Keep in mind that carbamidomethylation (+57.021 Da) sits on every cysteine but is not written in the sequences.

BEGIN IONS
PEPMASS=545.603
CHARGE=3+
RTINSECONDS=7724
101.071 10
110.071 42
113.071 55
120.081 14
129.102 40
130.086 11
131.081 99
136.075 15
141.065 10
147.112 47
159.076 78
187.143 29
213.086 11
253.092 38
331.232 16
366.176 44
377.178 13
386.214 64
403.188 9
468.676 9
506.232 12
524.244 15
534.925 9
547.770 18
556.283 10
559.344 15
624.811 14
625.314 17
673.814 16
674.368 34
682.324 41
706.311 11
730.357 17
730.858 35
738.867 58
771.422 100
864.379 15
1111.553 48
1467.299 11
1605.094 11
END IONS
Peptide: GTLDHPDQPDLDAIK
How sure: 99%
Molecular formula: C70H111N19O26
Bonds covered: 9 of 14
Protein match: CUGBP Elav-like family member 1 (CELF1, Q92879)
Protein positions: 3-17
Protein's organism: Homo sapiens
Observed mass: 1633.787 Da
Order taken from the database: G1-T2, P6-Q8, L11-D12, A13-I14
Ion assignments: {"147.112": "y1 +K", "331.232": "y3 +AI", "559.344": "y5 +LD", "674.368": "y6 +D", "771.422": "y7 +P", "386.214": "y7++", "1111.553": "y10 +PDQ", "556.283": "y10++", "624.811": "y11++ +H", "682.324": "y12++ +D", "738.867": "y13++ +L", "159.076": "b2 +GT", "524.244": "b5 +LDH", "864.379": "b8 +PDQ", "129.102": "y1-H2O", "130.086": "y1-NH3", "547.770": "y10-NH3++", "673.814": "y12-NH3++", "730.357": "y13-NH3++", "141.065": "b2-H2O", "506.232": "b5-H2O", "131.081": "a2", "213.086": "internal-PD", "253.092": "internal-DH", "366.176": "internal-LDH", "625.314": "internal-PDLDAI", "101.071": "Imm-Q", "110.071": "Imm-H"}

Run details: The sample originates from Homo sapiens. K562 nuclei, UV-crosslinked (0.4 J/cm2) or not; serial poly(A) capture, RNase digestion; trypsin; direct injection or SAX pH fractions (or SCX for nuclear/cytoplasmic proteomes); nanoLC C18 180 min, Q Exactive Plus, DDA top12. Recorded for this sample: strain: K562; material: nuclei; treatment: UV crosslinking; dose: 0.4 J/cm2 UVC; extract: serial poly(A) RNA interactome capture; method: nanoLC-MS/MS Q Exactive Plus, data-dependent; fraction: strong anion exchange pH 5. Fragmentation = HCD.